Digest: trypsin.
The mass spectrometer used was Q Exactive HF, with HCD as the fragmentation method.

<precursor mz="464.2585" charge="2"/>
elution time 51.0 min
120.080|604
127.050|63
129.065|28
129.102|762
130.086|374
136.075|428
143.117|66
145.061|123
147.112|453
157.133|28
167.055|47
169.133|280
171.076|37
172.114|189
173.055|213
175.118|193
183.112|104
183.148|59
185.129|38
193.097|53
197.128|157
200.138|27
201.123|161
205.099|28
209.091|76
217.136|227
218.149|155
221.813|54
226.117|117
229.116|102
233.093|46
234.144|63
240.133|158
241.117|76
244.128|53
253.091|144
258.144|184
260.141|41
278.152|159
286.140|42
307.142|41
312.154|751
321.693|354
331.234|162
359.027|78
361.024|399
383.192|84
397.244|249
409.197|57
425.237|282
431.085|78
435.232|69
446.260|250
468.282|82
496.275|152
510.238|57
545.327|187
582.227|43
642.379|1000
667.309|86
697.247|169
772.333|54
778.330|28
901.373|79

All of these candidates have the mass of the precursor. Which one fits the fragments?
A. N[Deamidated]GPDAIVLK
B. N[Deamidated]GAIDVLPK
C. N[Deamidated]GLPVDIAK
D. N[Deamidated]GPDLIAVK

Answer C: N[Deamidated]GLPVDIAK. b and y ions with a match: 2 for A, 2 for B, 10 for C and 2 for D.

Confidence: 98%
Identified fragments:
mz,ion
129.10,y1-H2O
130.09,y1-NH3
145.06,a2
147.11,y1
173.06,b2
200.14,y2-H2O
201.12,y2-NH3
218.15,y2
258.14,a3
286.14,b3
312.15,int. PVD
321.69,y6^2
331.23,y3
383.19,b4
425.24,int. LPVD
446.26,y4
496.28,int. PVDIA
545.33,y5
642.38,y6